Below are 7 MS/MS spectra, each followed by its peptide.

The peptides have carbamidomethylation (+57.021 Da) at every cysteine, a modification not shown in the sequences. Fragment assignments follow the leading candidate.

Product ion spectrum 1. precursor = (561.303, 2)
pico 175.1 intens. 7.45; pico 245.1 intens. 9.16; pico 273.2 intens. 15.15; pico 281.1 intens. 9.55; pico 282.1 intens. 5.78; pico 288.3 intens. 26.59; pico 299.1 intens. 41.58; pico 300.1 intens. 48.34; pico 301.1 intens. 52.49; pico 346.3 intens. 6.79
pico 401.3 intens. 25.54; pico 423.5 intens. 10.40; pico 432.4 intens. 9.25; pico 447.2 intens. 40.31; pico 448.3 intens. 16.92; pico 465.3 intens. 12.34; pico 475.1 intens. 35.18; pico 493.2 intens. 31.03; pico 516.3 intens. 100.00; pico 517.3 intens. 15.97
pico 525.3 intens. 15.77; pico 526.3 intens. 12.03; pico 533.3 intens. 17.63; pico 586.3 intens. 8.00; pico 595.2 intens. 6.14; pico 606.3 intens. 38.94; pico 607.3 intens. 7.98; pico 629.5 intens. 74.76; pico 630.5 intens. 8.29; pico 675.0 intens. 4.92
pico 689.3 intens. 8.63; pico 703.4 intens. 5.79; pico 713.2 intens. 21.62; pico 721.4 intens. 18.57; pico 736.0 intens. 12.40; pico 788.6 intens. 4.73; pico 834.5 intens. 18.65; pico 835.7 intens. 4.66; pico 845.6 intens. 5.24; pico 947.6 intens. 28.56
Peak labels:
y1	175.1
a3	273.2
y2	288.3
b3	301.1
y3	401.3
y8++	475.1
y4	516.3
y4 iso1	517.3
b6	606.3
b6 iso1	607.3
b7-H2O	703.4
b7	721.4
b8	834.5
b8 iso1	835.7
b9	947.6
Suggested sequence: GDKAAYDILR (good, 90%)
PTMs: none | Molecular formula: C49H80N14O16 | Calculated monoisotopic mass: 1120.5877 Da | Matched intensity: 48% | Precursor neutral mass: 1120.591 Da

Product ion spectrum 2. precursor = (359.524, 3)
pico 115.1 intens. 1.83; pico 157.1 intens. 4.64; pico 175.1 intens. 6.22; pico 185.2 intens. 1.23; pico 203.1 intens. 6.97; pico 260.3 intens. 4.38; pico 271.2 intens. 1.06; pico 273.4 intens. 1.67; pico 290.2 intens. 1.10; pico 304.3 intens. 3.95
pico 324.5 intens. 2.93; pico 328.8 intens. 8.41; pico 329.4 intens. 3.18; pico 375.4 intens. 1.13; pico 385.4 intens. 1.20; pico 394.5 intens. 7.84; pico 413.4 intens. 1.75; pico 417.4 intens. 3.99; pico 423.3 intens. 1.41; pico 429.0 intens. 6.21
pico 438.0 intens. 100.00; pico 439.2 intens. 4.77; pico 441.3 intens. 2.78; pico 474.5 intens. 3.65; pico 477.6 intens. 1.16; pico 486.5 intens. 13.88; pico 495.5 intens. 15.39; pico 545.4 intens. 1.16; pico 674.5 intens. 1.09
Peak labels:
b2	203.1
y2	304.3
y5-H2O++	328.8
y6++	394.5
y3	417.4
y7-H2O++	429.0
y7++	438.0
y8-H2O++	486.5
y8++	495.5
y4	545.4
Suggested sequence: SDSLEKIER (firm, 99%)
PTMs: none | Molecular formula: C44H77N13O18 | Calculated monoisotopic mass: 1075.5510 Da | Matched intensity: 78% | Precursor neutral mass: 1075.550 Da

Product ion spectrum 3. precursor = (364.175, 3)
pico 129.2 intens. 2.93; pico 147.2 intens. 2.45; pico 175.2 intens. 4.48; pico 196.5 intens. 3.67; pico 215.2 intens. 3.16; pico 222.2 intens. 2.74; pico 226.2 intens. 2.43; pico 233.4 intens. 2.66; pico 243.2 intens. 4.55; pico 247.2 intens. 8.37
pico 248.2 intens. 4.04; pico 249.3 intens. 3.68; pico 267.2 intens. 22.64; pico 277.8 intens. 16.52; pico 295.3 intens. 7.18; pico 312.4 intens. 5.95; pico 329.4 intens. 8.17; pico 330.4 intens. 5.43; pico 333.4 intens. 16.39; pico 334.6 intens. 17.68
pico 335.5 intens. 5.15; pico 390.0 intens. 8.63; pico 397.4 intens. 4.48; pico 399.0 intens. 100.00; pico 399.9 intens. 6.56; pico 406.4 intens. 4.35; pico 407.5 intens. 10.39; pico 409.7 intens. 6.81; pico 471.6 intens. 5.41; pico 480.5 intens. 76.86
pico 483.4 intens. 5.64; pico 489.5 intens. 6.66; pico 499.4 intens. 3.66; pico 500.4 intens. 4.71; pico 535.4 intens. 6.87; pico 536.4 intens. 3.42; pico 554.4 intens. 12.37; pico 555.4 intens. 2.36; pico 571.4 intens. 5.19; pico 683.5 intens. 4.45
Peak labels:
y1	175.2
a2	267.2
y5++	277.8
y2	312.4
b6++ or y6-H2O++	333.4
y7-H2O++	390.0
y7++	399.0
y8++	480.5
y4	483.4
y5	554.4
y5 iso1	555.4
y6	683.5
Suggested sequence: MYIEAGNHR (firm, 99%)
PTMs: none | Molecular formula: C46H71N15O14S | Calculated monoisotopic mass: 1089.5026 Da | Matched intensity: 64% | Precursor neutral mass: 1089.503 Da

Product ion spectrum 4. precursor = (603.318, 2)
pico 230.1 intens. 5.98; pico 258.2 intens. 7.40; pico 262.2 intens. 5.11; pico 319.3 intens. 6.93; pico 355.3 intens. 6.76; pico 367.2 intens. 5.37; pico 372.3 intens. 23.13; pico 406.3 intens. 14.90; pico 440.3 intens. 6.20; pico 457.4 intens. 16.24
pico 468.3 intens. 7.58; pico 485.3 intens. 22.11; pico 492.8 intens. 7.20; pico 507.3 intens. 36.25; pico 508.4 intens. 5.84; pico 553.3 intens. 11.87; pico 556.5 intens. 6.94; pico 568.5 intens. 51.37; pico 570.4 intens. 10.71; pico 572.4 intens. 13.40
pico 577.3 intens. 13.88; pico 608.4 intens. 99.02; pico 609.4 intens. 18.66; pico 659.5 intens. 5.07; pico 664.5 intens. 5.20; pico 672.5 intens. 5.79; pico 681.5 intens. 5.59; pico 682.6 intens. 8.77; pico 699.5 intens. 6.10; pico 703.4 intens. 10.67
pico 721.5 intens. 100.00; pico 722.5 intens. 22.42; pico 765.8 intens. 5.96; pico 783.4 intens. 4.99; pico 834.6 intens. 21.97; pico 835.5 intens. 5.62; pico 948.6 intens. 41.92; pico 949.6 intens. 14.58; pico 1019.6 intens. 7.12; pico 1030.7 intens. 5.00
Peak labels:
a2	230.1
b2	258.2
y2	262.2
y3	319.3
b3-NH3	355.3
b3	372.3
y4	406.3
a4	457.4
b4-NH3	468.3
b4	485.3
y5	507.3
y5 iso1	508.4
a5	570.4
y6	608.4
y6 iso1	609.4
b6-H2O	681.5
b6-NH3	682.6
b6	699.5
y7-H2O	703.4
y7	721.5
y7 iso1	722.5
y8	834.6
y8 iso1	835.5
y9	948.6
y9 iso1	949.6
y10	1019.6
Suggested sequence: WANLLTTSGSR (firm, 99%)
PTMs: none | Molecular formula: C52H84N16O17 | Calculated monoisotopic mass: 1204.6200 Da | Matched intensity: 78% | Precursor neutral mass: 1204.621 Da

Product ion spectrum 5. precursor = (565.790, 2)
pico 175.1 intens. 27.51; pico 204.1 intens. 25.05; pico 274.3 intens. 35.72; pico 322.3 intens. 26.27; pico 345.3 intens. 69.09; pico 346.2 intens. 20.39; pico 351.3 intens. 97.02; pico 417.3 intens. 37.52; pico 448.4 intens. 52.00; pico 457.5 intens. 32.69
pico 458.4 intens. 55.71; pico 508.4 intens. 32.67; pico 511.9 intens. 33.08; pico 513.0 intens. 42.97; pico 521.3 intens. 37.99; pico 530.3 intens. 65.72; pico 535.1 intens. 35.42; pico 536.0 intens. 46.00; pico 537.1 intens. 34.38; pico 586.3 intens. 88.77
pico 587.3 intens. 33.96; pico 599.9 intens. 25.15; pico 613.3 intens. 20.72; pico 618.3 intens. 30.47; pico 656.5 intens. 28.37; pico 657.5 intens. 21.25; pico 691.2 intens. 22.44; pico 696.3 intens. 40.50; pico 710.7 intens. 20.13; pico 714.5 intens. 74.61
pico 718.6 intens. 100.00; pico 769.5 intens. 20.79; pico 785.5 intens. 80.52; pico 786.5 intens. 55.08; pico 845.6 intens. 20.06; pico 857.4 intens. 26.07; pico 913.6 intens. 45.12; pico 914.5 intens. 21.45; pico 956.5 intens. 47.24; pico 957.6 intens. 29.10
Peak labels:
y1	175.1
y2	274.3
y3	345.3
b3	346.2
b4	417.3
y8++	457.5
y4	458.4
y5	586.3
y5 iso1	587.3
y6	714.5
b7-NH3	769.5
y7	785.5
b8	857.4
y8	913.6
y8 iso1	914.5
b9	956.5
b9 iso1	957.6
Suggested sequence: GCQAQQLAVR (firm, 99%)
PTMs: only the fixed ones | Molecular formula: C45H79N17O15S | Calculated monoisotopic mass: 1129.5662 Da | Matched intensity: 45% | Precursor neutral mass: 1129.565 Da

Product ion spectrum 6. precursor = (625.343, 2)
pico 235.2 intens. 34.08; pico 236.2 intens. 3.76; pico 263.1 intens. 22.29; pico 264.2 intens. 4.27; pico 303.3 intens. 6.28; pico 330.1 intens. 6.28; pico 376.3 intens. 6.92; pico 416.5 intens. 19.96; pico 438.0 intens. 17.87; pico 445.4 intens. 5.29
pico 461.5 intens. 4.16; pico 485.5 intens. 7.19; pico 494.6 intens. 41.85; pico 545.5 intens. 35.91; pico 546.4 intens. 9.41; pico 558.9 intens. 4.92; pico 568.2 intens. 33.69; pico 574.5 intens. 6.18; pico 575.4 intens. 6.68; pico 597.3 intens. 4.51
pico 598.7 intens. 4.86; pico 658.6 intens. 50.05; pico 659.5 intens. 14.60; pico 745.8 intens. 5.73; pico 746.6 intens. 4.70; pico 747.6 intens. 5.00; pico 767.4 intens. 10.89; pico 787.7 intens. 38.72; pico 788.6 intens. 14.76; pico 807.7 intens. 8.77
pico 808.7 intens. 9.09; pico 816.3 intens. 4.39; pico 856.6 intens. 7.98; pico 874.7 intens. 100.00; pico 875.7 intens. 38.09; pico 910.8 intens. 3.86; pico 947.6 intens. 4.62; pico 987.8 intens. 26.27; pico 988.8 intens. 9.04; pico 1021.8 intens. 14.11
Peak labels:
a2	235.2
b2	263.1
y2	303.3
b3	376.3
y3	416.5
y7++	438.0
b4-H2O	445.4
y8-H2O++	485.5
y8++	494.6
y4	545.5
y4 iso1	546.4
y9++	568.2
b5-H2O	574.5
b5-NH3	575.4
y5	658.6
y5 iso1	659.5
y6	787.7
y6 iso1	788.6
y7-H2O	856.6
y7	874.7
y7 iso1	875.7
b8	947.6
y8	987.8
y8 iso1	988.8
Suggested sequence: DFLSELELKR (firm, 99%)
PTMs: none | Molecular formula: C56H92N14O18 | Calculated monoisotopic mass: 1248.6714 Da | Matched intensity: 85% | Precursor neutral mass: 1248.671 Da

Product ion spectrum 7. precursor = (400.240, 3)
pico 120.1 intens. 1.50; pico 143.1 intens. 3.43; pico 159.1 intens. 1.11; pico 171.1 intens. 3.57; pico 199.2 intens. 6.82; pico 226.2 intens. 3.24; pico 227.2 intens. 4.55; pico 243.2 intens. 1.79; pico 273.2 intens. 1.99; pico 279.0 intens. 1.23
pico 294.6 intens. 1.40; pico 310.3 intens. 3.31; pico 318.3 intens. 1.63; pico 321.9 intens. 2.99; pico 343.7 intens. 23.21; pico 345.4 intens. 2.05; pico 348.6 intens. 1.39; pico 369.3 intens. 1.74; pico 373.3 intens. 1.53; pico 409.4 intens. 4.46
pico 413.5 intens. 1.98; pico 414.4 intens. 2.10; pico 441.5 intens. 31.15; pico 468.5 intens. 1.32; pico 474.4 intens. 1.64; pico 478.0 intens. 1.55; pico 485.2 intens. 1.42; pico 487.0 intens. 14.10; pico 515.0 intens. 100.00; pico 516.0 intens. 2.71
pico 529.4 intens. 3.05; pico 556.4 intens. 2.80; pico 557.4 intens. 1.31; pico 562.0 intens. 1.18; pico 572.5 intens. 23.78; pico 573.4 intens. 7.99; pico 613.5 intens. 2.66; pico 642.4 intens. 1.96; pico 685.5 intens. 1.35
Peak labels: no ion series assigned
Suggested sequence: EKDIVKLPEK (good, 90%)
PTMs: none | Molecular formula: C54H95N13O17 | Calculated monoisotopic mass: 1197.6969 Da | Matched intensity: 0% | Precursor neutral mass: 1197.698 Da

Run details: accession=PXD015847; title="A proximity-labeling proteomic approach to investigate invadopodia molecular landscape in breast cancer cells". The sample originates from Homo sapiens. Digested with trypsin. The measurements were made on LTQ Orbitrap Velos. Expect fragment mass errors of up to 0.5 m/z.